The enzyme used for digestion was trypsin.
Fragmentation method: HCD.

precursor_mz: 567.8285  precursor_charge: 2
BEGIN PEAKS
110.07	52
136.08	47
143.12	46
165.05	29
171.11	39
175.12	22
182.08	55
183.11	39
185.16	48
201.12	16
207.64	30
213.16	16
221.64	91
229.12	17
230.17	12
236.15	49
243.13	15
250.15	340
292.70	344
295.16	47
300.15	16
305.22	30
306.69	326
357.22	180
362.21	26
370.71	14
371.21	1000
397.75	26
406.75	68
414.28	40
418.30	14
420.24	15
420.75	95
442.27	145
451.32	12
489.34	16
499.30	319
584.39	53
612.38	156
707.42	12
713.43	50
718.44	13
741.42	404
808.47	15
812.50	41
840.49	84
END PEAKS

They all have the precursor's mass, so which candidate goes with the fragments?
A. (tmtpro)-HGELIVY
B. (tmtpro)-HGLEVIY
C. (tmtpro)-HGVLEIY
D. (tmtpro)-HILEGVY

Select B ((tmtpro)-HGLEVIY). b and y ion matches: 5 for A, 9 for B, 6 for C and 2 for D.

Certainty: 99%
Fragment assignments: 110.07 immonium H | 136.08 immonium Y | 143.12 internal-GL-CO | 171.11 internal-GL | 182.08 y1 | 185.16 internal-VI-CO | 201.12 internal-EV-CO | 213.16 internal-VI | 229.12 internal-EV | 243.13 internal-LE | 295.16 y2 | 300.15 internal-GLE | 305.22 tag ion | 362.21 b4-H2O²⁺ | 371.21 b4²⁺ | 414.28 a1 | 420.75 b5²⁺ | 442.27 b1 | 499.30 b2 | 584.39 a3 | 612.38 b3 | 713.43 a4 | 741.42 b4 | 812.50 a5 | 840.49 b5